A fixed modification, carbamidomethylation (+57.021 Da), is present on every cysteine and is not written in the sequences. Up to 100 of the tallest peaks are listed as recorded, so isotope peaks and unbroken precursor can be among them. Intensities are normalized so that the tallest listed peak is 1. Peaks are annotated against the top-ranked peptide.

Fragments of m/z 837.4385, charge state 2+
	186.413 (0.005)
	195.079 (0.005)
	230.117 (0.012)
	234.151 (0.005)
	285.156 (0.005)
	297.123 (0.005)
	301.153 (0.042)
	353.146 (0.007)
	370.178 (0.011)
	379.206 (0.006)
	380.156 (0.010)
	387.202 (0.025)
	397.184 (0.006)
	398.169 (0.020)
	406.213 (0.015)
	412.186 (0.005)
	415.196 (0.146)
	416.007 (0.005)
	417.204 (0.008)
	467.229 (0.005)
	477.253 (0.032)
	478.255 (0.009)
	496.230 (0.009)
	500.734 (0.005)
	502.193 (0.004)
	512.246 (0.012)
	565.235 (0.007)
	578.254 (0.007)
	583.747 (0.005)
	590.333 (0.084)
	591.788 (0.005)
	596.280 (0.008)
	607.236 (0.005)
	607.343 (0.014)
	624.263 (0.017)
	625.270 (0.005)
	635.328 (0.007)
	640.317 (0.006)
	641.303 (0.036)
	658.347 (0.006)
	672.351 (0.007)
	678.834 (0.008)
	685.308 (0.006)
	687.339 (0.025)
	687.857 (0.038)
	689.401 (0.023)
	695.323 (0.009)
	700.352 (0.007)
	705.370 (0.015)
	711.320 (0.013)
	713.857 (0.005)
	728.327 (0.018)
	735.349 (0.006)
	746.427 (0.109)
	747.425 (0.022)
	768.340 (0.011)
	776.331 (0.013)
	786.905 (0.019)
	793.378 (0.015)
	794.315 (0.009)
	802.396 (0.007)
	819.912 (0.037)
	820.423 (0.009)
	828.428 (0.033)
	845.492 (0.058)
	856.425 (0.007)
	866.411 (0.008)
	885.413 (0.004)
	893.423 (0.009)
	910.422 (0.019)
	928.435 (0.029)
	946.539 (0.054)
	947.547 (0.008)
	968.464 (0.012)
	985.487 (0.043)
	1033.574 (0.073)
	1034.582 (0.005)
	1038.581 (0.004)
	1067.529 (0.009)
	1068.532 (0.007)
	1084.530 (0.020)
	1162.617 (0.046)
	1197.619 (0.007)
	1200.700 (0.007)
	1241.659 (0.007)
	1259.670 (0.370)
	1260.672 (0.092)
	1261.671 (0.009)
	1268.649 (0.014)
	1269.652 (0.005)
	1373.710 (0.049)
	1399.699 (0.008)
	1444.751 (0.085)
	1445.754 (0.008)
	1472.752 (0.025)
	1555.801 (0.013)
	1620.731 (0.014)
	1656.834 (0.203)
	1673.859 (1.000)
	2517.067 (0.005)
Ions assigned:
y4 406.213
y5 +A 477.253
y6 +L 590.333
y7 +V 689.401
y8 +G 746.427
y9 +V 845.492
y10 +T 946.539
y11 +S 1033.574
y12 +E 1162.617
y13 +P 1259.670
y14 +N 1373.710
y15 +A 1444.751
y16 2+ +Q 786.905
b2 +TQ 230.117
b3 +A 301.153
b4 +N 415.196
b5 +P 512.246
b6 +E 641.303
b7 +S 728.327
b9 +TV 928.435
b11 +GV 1084.530
b12 +L 1197.619
b13 +A 1268.649
b14 +M 1399.699
y13-H2O 1241.659
y14-NH3 2+ 678.834
y16-NH3 1555.801
b4-H2O 397.184
b4-NH3 398.169
b6-NH3 624.263
b9-H2O 910.422
a4 387.202
parent-H2O 2+ 828.428
parent 1673.859
internal ANPE 412.186
y5 isotope 478.255
b6-NH3 isotope 625.270
y8 isotope 747.425
y10 isotope 947.547
y11 isotope 1034.582
y13 isotope 1260.672
y13 2nd isotope 1261.671
b13 isotope 1269.652
y15 isotope 1445.754
Candidates, best first:
* TQANPESTVGVLAMAGK [near certain, 99%]
Modifications: none | Molecular formula: C70H120N20O25S | Mass error: +10.2 ppm | Share of listed intensity explained: 78% | Cleavages seen: 14 of 16 | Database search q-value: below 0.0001 | Precursor neutral mass: 1672.862 Da | Residues the ladder does not order: A15-K17

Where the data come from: The biological source of the sample is Phytophthora nicotianae. The sample: material: zoospore flagella membrane fraction; time: zoospore stage; medium: V8 liquid medium, then 2% water agar for 7 days, zoospores released in water; extract: membrane-enriched (Mem-PER), SDS-PAGE gel band in-gel tryptic digest. Enzyme used for proteolysis: trypsin. Mass spectrometer: timsTOF Pro.